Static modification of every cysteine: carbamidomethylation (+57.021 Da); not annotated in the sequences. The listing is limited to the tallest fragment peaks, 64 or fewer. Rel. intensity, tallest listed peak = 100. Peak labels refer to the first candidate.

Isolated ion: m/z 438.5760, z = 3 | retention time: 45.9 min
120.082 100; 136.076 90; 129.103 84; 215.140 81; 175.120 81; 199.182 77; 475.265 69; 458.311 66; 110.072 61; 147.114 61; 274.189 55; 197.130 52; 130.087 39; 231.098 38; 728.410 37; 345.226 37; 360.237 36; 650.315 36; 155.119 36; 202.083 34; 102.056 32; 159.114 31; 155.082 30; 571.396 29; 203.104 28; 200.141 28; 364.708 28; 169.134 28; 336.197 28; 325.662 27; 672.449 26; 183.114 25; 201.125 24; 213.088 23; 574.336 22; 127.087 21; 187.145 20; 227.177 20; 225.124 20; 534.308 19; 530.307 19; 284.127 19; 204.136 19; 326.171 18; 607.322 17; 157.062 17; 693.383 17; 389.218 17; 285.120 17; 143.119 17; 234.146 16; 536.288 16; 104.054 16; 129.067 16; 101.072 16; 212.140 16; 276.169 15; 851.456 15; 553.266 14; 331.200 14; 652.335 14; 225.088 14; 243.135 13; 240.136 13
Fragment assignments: [(175.120, "y1 +R"), (360.237, "y3 +GK"), (475.265, "y4 +D"), (574.336, "y5 +V"), (336.197, "y6++ +P"), (728.410, "y7 +G"), (364.708, "y7++"), (243.135, "b2 +EL"), (225.124, "b2-H2O"), (326.171, "b3-H2O"), (102.056, "a1"), (215.140, "a2")]
Best match: ELTEIGPVDGKR - 0.99
Modifications: none; Molecular formula: C56H96N16O20; From protein: Uncharacterized protein (CAALFM_C200400CA, A0A1D8PG37); Location: 204-215; Neutral mass: 1312.706 Da; Residues the ladder does not order: E1-L2, T3-I5, G10-K11
Probable co-eluting peptide: SNTLIAVR, 2+, precursor 437.26. Ions: b2 202.083, y2 274.189, y3 345.226, y4 458.311, y5 571.396, y6 672.449

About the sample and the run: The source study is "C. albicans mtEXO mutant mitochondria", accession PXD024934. Sample origin: Candida albicans. Recorded for this sample: material: isolated mitochondria; extract: FASP trypsin digest. The peptides result from digestion with trypsin. Tandem mass spectra were obtained on LTQ Orbitrap Elite by means of HCD fragmentation.